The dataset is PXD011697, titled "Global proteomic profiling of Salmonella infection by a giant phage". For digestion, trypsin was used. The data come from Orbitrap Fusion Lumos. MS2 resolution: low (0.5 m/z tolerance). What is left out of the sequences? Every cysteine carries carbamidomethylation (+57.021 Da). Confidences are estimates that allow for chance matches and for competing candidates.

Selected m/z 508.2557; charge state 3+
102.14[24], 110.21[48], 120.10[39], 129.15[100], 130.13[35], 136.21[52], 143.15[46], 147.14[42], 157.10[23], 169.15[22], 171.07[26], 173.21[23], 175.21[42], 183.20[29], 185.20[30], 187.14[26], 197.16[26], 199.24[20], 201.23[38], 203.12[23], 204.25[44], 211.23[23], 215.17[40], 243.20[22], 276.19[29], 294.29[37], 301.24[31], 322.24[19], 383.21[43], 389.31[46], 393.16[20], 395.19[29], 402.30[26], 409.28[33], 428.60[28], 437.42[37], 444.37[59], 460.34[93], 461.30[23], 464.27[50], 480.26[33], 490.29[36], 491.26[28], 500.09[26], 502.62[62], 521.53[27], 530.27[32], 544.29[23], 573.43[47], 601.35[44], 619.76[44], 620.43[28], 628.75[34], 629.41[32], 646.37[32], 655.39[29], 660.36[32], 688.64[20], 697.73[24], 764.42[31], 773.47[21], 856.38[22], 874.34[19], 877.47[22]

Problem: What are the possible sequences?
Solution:
1. KDSDAELYHFIGK [0.99]

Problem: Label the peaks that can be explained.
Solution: immonium H 110.21, immonium F 120.10, y1-H2O 129.15, immonium Y 136.21, y1 147.14, y2-NH3 187.14, y2 204.25, y6++ 383.21, y4 464.27, prec-H2O+++ 502.62, b9++ 530.27, y5 601.35, b6 646.37, b11++ 660.36, y12++ 697.73, y6 764.42, y7 877.47